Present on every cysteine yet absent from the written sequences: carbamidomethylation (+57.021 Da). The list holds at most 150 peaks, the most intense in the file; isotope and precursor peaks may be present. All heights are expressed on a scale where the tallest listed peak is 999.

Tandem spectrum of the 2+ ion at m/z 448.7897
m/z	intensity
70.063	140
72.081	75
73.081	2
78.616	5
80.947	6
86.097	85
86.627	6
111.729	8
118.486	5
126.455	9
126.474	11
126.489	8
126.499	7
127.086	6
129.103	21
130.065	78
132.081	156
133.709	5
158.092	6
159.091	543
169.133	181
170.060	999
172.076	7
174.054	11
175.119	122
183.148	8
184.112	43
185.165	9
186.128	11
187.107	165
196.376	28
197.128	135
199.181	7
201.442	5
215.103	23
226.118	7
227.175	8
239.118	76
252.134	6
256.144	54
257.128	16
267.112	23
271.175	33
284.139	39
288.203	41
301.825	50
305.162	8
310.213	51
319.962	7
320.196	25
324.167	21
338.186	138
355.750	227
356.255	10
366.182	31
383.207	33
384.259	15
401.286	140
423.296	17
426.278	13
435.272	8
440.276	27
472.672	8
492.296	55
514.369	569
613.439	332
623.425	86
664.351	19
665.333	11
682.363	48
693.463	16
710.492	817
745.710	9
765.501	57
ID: WPVIILR (prob. 80%); else WPVIIIR (prob. 15%)
Neutral mass: 895.565 Da
Fragment annotation under the best match: V immonium at 72.081 | L/I immonium at 86.097 | y1-NH3 at 158.092 | W immonium at 159.091 | int(PV-CO) at 169.133 | y1 at 175.119 | int(PV) at 197.128 | int(II-CO) at 199.181 | int(II) at 227.175 | a2 at 256.144 | y2-NH3 at 271.175 | b2 at 284.139 | y2 at 288.203 | int(PVI) at 310.213 | y6(2+) at 355.750 | y6(2+) isotope at 356.255 | b3 at 383.207 | y3-NH3 at 384.259 | y3 at 401.286 | int(PVII) at 423.296 | parent-NH3(2+) at 440.276 | y4 at 514.369 | y5 at 613.439 | y6-NH3 at 693.463 | y6 at 710.492

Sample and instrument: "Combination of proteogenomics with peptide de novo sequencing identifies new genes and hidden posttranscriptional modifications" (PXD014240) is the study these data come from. Species of origin: Sordaria macrospora. Digest: trypsin.